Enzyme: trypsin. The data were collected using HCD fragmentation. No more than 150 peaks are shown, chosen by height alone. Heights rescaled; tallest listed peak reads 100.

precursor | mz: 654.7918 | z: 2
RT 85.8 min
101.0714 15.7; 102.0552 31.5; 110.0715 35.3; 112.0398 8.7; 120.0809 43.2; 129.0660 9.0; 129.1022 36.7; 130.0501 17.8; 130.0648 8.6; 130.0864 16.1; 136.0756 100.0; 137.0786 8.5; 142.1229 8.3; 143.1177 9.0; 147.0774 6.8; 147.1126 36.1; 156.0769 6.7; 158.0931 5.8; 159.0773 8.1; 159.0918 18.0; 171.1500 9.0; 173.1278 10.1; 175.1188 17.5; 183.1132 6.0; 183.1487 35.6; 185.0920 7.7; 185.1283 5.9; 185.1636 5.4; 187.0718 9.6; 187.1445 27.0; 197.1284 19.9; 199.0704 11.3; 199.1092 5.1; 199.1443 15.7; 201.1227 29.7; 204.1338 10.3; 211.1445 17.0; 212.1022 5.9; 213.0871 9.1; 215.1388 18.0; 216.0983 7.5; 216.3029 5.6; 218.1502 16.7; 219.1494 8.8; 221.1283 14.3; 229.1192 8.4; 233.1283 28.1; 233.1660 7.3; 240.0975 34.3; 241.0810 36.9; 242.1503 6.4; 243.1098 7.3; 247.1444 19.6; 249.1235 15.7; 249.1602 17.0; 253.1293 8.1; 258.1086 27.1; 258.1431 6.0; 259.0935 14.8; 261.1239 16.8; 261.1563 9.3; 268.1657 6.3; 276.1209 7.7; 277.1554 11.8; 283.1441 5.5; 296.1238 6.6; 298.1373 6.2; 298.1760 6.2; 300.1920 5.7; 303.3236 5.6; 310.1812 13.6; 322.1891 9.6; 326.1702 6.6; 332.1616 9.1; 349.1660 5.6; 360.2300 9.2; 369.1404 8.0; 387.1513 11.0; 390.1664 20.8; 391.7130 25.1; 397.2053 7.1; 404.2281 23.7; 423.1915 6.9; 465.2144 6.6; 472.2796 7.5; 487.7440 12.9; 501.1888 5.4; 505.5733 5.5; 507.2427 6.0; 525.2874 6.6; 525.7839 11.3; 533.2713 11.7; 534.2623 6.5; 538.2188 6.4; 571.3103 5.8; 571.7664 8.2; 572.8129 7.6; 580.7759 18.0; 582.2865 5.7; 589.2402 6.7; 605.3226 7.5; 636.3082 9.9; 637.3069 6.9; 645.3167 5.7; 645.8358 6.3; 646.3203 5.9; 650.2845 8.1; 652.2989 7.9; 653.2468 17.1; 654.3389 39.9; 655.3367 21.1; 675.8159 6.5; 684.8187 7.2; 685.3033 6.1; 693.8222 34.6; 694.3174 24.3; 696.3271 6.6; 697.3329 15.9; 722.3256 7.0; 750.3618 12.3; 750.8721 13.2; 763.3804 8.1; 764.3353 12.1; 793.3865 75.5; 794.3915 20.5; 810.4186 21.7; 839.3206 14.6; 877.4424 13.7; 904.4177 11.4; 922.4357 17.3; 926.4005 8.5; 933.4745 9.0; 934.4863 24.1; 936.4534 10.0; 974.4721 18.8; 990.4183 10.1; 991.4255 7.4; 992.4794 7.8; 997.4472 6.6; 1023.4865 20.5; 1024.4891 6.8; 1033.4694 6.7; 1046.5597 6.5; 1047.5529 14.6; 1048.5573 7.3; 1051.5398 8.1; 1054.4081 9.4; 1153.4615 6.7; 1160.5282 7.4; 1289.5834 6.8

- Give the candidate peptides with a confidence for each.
  [Acetyl]-SEQEPYEWAK
Match confidence: 99%

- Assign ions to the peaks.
  m/z 101.0714: imm Q
m/z 102.0552: a1
m/z 129.1022: y1-H2O
m/z 130.0501: b1
m/z 130.0864: y1-NH3
m/z 136.0756: imm Y
m/z 137.0786: imm Y isotope
m/z 147.1126: y1
m/z 159.0918: imm W
m/z 201.1227: y2-NH3
m/z 218.1502: y2
m/z 241.0810: b2-H2O
m/z 259.0935: b2
m/z 369.1404: b3-H2O
m/z 387.1513: b3
m/z 390.1664: int(EPY)
m/z 397.2053: y6 2+
m/z 404.2281: y3
m/z 533.2713: y4
m/z 696.3271: y5
m/z 793.3865: y6
m/z 794.3915: y6 isotope
m/z 904.4177: y7-H2O
m/z 922.4357: y7
m/z 1033.4694: y8-NH3

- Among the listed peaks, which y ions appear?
  y1, y2, y3, y4, y5, y6 and y7.

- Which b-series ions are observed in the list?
  b1, b2 and b3.

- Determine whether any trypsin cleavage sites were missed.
  No missed cleavages.

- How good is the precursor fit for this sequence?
  The calculated m/z equals 654.7908; accordingly, the error equals +1.6 ppm.